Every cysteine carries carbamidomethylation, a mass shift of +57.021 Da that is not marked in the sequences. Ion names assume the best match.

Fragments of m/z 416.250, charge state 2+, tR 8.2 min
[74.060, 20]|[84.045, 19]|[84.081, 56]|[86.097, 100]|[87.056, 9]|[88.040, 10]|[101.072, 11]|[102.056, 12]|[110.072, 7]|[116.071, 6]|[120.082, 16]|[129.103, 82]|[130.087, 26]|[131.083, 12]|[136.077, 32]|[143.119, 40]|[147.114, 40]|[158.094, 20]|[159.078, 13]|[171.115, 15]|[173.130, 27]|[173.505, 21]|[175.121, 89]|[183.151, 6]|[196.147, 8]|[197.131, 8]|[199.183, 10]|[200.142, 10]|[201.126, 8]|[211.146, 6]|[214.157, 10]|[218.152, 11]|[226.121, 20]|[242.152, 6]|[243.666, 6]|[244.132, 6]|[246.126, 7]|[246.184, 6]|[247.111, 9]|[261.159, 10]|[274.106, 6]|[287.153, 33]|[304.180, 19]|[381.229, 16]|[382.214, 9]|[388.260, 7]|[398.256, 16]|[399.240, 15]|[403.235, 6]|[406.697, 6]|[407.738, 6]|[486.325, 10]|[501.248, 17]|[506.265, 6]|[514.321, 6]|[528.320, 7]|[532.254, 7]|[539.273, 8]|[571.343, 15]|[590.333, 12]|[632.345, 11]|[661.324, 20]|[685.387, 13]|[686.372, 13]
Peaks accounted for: {"84.081": "Imm-K-17", "86.097": "Imm-L/I", "87.056": "Imm-N", "120.082": "Imm-F", "129.103": "y1-18", "130.087": "y1-17", "147.114": "y1", "244.132": "y2-17", "261.159": "y2", "287.153": "b2-17", "304.180": "b2", "382.214": "internal-PLGN", "407.738": "precursor-17(2+)", "486.325": "a4", "514.321": "b4", "528.320": "y5", "571.343": "b5", "685.387": "b6"}
Sequence: FRPLGNK 90%
Modifications: none
Chemical formula: C38H62N12O9
Calculated monoisotopic mass: 830.4763 Da
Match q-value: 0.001
Source protein: Phosphatidylethanolamine N-methyltransferase (CHO2, P05374)
Organism: Saccharomyces cerevisiae
Measured neutral mass: 830.485 Da

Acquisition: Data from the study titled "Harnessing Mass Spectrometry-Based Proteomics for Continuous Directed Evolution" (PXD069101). The sample was prepared from Saccharomyces cerevisiae. The sample: method: nano C18 LC, Orbitrap Fusion DDA, label-free. Enzymatic digestion was performed using trypsin. Fragmentation type: HCD.